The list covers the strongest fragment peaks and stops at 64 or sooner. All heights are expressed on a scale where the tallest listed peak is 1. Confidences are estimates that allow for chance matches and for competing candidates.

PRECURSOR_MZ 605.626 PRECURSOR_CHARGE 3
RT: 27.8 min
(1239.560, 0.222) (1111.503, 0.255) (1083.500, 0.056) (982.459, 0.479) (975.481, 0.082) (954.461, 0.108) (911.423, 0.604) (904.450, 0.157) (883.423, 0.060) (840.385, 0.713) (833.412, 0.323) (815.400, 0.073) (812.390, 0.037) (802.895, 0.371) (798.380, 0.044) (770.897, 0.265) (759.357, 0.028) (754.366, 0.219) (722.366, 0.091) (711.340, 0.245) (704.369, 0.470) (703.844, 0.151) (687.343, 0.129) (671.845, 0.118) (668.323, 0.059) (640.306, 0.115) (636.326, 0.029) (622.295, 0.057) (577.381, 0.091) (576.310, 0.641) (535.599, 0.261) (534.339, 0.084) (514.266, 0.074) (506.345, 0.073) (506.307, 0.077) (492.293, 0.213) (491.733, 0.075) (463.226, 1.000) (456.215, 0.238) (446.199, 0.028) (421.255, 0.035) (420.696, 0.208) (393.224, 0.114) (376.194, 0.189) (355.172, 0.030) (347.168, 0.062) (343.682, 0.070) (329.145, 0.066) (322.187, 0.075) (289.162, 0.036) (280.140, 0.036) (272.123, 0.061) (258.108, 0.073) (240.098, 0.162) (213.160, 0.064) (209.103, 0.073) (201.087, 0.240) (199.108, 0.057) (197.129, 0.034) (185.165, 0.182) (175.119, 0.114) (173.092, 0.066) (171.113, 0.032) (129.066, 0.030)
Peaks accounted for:
| m/z | ion |
|---|---|
| 175.12 | y1 +R |
| 289.16 | y2 +N |
| 376.19 | y3 +S |
| 463.23 | y4 +S |
| 576.31 | y5 +I |
| 704.37 | y6 +Q |
| 833.41 | y7 +E |
| 904.45 | y8 +A |
| 975.48 | y9 +A |
| 355.17 | b3 +(pyro)-QSR |
| 640.31 | b6 +PST |
| 711.34 | b7 +A |
| 840.39 | b8 +E |
| 420.70 | b8 2+ |
| 911.42 | b9 +A |
| 456.22 | b9 2+ |
| 982.46 | b10 +A |
| 491.73 | b10 2+ |
| 1111.50 | b11 +E |
| 1239.56 | b12 +Q |
| 446.20 | y4-NH3 |
| 687.34 | y6-NH3 |
| 343.68 | y6-H2O 2+ |
| 815.40 | y7-H2O |
| 622.30 | b6-H2O |
| 347.17 | b7-H2O 2+ |
| 812.39 | a8 |
| 883.42 | a9 |
| 954.46 | a10 |
| 1083.50 | a11 |
| 173.09 | TA internal |
| 201.09 | AE internal |
| 240.10 | EQ-H2O internal |
| 258.11 | EQ internal |
| 272.12 | AEA internal |
| 329.15 | AEQ internal |
Possible sequences:
  (pyro)-QSRPSTAEAAEQISSNR [99%]
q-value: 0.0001
From protein: Carboxysome assembly protein CcmN (ccmN, P72757)
Protein's organism: Synechocystis sp.
Order not fixed by the main ion series: Q1-R3, P4-T6

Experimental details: The sample is from Synechocystis sp. PCC 6803 substr. GT-I. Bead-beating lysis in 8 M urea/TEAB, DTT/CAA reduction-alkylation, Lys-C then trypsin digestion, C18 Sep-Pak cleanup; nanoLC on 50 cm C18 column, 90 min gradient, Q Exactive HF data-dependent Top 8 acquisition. Recorded for this sample: strain: PCC 6803 substrain GT-I; material: cells; medium: BG-11; setting: turbidostat photobioreactor, artificial day-night light regime, 7% CO2. Digestion of the proteins employed trypsin. MS2 spectra: HCD, acquired on Q Exactive HF.